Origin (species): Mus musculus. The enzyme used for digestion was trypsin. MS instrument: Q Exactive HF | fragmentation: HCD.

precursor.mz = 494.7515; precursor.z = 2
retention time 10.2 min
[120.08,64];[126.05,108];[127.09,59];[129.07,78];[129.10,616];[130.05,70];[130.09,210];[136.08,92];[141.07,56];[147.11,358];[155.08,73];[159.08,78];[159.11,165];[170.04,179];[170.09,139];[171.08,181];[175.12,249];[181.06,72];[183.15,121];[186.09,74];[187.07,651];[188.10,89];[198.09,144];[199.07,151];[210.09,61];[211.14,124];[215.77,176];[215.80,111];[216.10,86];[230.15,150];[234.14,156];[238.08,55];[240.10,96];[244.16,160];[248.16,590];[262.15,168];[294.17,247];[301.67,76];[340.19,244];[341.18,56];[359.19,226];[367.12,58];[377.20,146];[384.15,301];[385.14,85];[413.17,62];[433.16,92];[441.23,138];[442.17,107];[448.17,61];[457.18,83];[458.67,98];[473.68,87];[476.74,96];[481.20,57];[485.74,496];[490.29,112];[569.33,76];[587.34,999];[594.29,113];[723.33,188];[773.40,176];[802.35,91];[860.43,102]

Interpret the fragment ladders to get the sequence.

The precursor ion at m/z 494.7515 carries charge 2+, so its neutral mass is 987.488 Da.

y series, read from the C-terminus, starting from water plus a proton (19.018):
y1 147.11: +128.09 = K
y2 248.16: +101.05 = T
y3 377.20: +129.04 = E
y4 490.29: +113.09 = L/I
y5 587.34: +97.05 = P
y ion 773.40: +186.06 = tentatively W, or A + D, or E + G, order unknown
y ion 860.43: +87.03 = S
Final y -> MH+: 128.07 = Q

That gives QS[186.06]PLETK; these steps do not settle the rest. Leu and Ile weigh the same, so both are written L.

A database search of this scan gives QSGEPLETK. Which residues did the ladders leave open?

GE accounts for the 186.06 gap (calc. 186.064).
Whole peptide: calculated 987.487 Da, measured 987.488.

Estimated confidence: 0.99
Fragment ions: 129.10: y1-H2O; 130.09: y1-NH3; 147.11: y1; 159.08: GE-CO internal; 183.15: PL-CO internal; 187.07: GE internal; 188.10: a2; 198.09: b2-H2O; 199.07: b2-NH3; 211.14: PL internal; 216.10: b2; 230.15: y2-H2O; 248.16: y2; 294.17: y5++; 340.19: EPL internal; 359.19: y3-H2O; 377.20: y3; 384.15: b4-H2O; 441.23: PLET internal; 481.20: b5-H2O; 485.74: parent-H2O++; 490.29: y4; 569.33: y5-H2O; 587.34: y5; 594.29: b6-H2O; 723.33: b7-H2O; 773.40: y7; 860.43: y8